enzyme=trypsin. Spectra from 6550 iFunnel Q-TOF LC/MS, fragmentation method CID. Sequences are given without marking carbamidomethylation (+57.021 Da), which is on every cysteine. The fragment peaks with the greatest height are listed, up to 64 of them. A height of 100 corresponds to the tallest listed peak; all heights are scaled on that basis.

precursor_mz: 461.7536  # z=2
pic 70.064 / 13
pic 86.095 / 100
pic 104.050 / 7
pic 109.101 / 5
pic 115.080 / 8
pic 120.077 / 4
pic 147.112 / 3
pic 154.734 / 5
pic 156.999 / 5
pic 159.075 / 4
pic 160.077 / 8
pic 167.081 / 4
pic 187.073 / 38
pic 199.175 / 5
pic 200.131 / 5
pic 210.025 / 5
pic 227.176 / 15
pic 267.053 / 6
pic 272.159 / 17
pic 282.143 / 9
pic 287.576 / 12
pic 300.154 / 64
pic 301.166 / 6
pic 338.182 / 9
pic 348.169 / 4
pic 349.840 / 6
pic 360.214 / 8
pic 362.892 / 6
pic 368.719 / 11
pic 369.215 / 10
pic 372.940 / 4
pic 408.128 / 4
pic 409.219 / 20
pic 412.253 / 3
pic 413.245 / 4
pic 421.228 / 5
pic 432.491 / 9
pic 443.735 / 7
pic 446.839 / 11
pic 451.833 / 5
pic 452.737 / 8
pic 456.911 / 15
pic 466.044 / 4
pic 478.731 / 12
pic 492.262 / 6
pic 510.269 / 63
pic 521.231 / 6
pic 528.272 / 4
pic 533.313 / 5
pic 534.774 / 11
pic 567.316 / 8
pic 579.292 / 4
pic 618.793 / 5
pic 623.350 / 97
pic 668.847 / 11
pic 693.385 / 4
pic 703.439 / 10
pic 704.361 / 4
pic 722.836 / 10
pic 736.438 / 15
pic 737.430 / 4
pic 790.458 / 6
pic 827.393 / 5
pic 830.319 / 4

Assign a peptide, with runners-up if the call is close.
DAIITAYR
ID confidence: almost certain, 99%
Alternatives: none in contention

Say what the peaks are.
86.10 imm(L/I)
159.08 a2
187.07 b2
227.18 internal II
272.16 a3
282.14 b3-H2O
300.15 b3
338.18 y2
360.21 y6-NH3++
368.72 y6++
409.22 y3
413.25 b4
492.26 y4-H2O
510.27 y4
567.32 b6-H2O
623.35 y5
736.44 y6
790.46 y7-NH3

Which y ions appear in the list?
y2, y3, y4, y5 and y6.

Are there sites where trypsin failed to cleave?
Zero.

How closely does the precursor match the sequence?
The calculated m/z is 461.7533, so the error is +0.7 ppm.

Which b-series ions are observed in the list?
b2, b3 and b4.